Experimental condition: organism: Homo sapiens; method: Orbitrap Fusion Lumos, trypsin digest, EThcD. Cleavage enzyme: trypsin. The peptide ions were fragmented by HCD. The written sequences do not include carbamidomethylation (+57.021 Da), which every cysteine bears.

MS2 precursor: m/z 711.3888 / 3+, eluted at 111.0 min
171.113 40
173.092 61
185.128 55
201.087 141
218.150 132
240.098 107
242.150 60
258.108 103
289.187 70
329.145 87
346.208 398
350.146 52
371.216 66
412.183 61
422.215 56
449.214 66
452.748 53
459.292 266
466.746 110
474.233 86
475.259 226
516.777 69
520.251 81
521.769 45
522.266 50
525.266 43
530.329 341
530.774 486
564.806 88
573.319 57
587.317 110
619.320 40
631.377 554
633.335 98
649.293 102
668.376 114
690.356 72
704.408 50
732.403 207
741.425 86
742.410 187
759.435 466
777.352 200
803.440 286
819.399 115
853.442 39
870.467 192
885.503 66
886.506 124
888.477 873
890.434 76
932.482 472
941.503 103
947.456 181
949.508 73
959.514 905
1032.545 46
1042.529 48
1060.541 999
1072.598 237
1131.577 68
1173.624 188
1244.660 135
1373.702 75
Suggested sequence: LGLPHDVAEQLAEQTALGAAK
Certainty: 90%
Theoretical neutral mass: 2131.1273 Da; Error: +8.1 ppm; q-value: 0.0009; Observed mass: 2131.145 Da; Residues whose order the peaks leave open: L1-G2, L3-D6, A20-K21
Labelled peaks: 171.113 = b_2, 173.092 = int(TA), 185.128 = int(LA), 201.087 = int(AE), 218.150 = y_2, 240.098 = int(EQ-18), 242.150 = int(QL), 258.108 = int(EQ), 289.187 = y_3, 329.145 = int(AEQ), 346.208 = y_4, 350.146 = int(PHD), 371.216 = y_8-18^2, 449.214 = int(PHDV), 459.292 = y_5, 466.746 = b_9^2, 520.251 = int(PHDVA), 521.769 = b_10-18^2, 522.266 = b_10-17^2, 530.329 = y_6, 530.774 = b_10^2, 587.317 = b_11^2, 631.377 = y_7, 633.335 = b_6, 649.293 = int(PHDVAE), 704.408 = a_7, 732.403 = b_7, 741.425 = y_8-18, 742.410 = y_8-17, 759.435 = y_8, 803.440 = b_8, 870.467 = y_9-18, 888.477 = y_9, 932.482 = b_9, 941.503 = y_10-18, 959.514 = y_10, 1032.545 = a_10, 1042.529 = b_10-18, 1060.541 = b_10, 1072.598 = y_11, 1173.624 = b_11, 1244.660 = b_12, 1373.702 = b_13